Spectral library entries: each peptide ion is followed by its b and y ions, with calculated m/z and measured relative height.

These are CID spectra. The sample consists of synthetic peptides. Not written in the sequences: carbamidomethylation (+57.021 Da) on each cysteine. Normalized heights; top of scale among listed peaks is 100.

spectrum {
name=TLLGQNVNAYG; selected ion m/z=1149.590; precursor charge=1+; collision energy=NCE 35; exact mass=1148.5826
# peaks
x=513.3031 y=4 [b5]
x=627.3461 y=5 [b6]
x=637.2940 y=4 [y6]
x=726.4145 y=26 [b7]
x=765.3526 y=3 [y7]
x=822.3741 y=15 [y8]
x=840.4574 y=12 [b8]
x=911.4945 y=76 [b9]
x=935.4581 y=26 [y9]
x=1074.5579 y=100 [b10]
}

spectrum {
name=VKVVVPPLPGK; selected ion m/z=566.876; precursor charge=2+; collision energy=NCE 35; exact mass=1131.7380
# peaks
x=228.1707 y=23 [b2]
x=256.1656 y=7 [y5(2+)]
x=301.1870 y=16 [y3]
x=327.2391 y=15 [b3]
x=414.2711 y=1 [y4]
x=426.3075 y=16 [b4]
x=453.2946 y=5 [y9(2+)]
x=511.3239 y=2 [y5]
x=517.3420 y=12 [y10(2+)]
x=525.3759 y=68 [b5]
x=608.3766 y=100 [y6]
x=622.4286 y=1 [b6]
x=707.4450 y=27 [y7]
x=806.5134 y=47 [y8]
x=832.5655 y=22 [b8]
x=905.5818 y=77 [y9]
x=986.6397 y=5 [b10]
}

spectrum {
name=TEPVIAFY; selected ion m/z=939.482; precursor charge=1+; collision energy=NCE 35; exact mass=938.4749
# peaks
x=329.1496 y=3 [y2]
x=427.2187 y=4 [b4]
x=513.2708 y=6 [y4]
x=540.3028 y=19 [b5]
x=611.3399 y=40 [b6]
x=612.3392 y=1 [y5]
x=709.3920 y=75 [y6]
x=758.4083 y=100 [b7]
}